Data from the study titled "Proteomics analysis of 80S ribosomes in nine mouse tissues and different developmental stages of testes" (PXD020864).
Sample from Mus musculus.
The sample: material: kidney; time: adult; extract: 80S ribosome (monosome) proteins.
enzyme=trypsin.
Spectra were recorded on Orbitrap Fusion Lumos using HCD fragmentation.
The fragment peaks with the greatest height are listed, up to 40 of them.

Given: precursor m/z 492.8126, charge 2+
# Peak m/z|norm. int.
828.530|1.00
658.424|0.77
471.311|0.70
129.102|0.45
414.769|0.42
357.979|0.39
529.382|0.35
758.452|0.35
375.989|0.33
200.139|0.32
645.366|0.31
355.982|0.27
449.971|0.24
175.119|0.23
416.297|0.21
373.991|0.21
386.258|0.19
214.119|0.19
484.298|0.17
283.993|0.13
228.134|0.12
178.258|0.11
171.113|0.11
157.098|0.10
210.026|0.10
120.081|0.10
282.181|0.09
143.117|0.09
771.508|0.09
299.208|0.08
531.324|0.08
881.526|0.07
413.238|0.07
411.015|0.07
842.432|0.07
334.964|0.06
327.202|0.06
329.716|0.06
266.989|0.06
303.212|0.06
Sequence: (+43.01)-IGIEIIKR
Conf.: strong, 85%
Not ruled out: nothing close
PTMs: carbamylation on the N-terminus
Molecular formula: C44H81N13O12
Theoretical neutral mass: 983.6128 Da
Intensity explained: 53%
Bonds covered: 7 of 7
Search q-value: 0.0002
Taxon: Mus musculus
Neutral mass: 983.611 Da
Order taken from the database: none
Identified fragments: 175.119 is y1+ +R; 303.212 is y2+ +K; 416.297 is y3+ +I; 529.382 is y4+ +I; 658.424 is y5+ +E; 329.716 is y5++; 771.508 is y6+ +I; 386.258 is y6++; 828.530 is y7+ +G; 414.769 is y7++; 157.098 is b1+ +(+43.01)-I; 214.119 is b2+ +G; 327.202 is b3+ +I; 129.102 is a1+; 299.208 is a3+; 484.298 is parent-NH3++; 143.117 is int. GI-CO; 171.113 is int. GI; 413.238 is int. GIEI